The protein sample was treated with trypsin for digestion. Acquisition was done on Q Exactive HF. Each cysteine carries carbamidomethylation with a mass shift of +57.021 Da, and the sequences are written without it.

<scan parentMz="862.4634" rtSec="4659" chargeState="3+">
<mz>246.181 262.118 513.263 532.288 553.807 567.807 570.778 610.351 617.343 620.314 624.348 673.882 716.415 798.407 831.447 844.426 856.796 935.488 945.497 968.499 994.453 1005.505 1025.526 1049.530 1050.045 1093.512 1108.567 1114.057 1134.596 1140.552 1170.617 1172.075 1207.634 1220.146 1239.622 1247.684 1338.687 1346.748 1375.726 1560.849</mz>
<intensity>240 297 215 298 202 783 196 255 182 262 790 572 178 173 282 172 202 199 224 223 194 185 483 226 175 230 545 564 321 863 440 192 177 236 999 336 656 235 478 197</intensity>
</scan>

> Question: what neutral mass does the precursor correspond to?
2584.368 Da, the result of (m/z minus 1.00728) times 3.

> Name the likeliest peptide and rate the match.
KRLEAFGFNALVVDGHDVEELVK (confidence 0.99)

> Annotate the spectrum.
y11 1239.622; y10 1140.552; b11^2 624.348; b10^2 567.807; y12 1338.687; b12^2 673.882; b20^2 1114.057; y9 1025.526; b21^2 1170.617; b11 1247.684; b10 1134.596; b9^2 532.288; internal-FN 262.118; y7 831.447; y11^2 620.314; y2 246.181; b22^2 1220.146; b12 1346.748; b19^2 1049.530; y8 968.499; y9^2 513.263; precursor-NH3^3 856.796; b17^2 935.488; b14 1560.849; y10^2 570.778; y5 617.343; y6 716.415